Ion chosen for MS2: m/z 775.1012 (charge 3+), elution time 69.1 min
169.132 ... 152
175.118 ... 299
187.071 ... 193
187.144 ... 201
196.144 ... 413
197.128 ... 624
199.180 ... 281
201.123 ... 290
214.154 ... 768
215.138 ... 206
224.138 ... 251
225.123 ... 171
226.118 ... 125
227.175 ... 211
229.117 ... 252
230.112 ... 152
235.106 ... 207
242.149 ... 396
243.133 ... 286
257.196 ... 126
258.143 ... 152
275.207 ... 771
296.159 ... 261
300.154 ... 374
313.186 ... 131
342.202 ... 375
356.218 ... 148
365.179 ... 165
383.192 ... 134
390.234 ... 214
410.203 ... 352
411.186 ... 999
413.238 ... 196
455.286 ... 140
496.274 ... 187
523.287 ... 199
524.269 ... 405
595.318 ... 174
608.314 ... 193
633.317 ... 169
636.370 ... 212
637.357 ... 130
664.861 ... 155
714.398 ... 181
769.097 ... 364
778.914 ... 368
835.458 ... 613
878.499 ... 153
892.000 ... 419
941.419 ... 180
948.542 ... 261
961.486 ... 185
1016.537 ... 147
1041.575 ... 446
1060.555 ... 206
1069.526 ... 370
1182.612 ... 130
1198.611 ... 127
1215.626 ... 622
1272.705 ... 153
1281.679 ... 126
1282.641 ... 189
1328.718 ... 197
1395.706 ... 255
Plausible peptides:
* QLADLIIEVLPTRLDQDDKK 0.99
PTMs: none
Monoisotopic mass: 2322.2795 Da
Precursor error: +1.0 ppm
Bonds covered: 12 of 19
Protein: Phosphoribulokinase (Prk, B5Y5F0)
Species: Phaeodactylum tricornutum
Observed mass: 2322.282 Da
Peak assignments: b4-NH3 411.19 | y2 275.21 | a2 214.15 | y10 1215.63 | y14^2 835.46 | y18^2 1041.58 | y15^2 892.00 | b5-NH3 524.27 | b2 242.15 | internal DLI 342.20 | internal LAD 300.15 | y13^2 778.91 | p-H2O^3 769.10 | b4-H2O 410.20 | internal DL-CO 201.12 | internal IE 243.13 | internal LI-CO 199.18 | b3-NH3 296.16 | y16^2 948.54 | internal DL 229.12 | b2-H2O 224.14 | y3 390.23 | b6-H2O 636.37 | internal LI 227.18 | internal IE-CO 215.14 | b5-H2O 523.29 | y11 1328.72 | internal LADL 413.24 | internal AD 187.07 | y10^2 608.31 | y12^2 714.40 | b2-NH3 225.12 | y5 633.32 | y11^2 664.86 | b8-H2O 878.50 | internal IIE 356.22 | b18-NH3^2 1016.54 | internal DLII 455.29 | b3 313.19 | b6-NH3 637.36 | y10-NH3 1198.61 | y2-H2O 257.20

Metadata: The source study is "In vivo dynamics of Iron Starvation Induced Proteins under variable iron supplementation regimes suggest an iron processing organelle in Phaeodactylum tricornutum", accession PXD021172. Sampled organism(s): Phaeodactylum tricornutum. Recorded for this sample: material: cells. The sample was digested using trypsin. The mass spectrometer used for acquisition was Q Exactive Plus.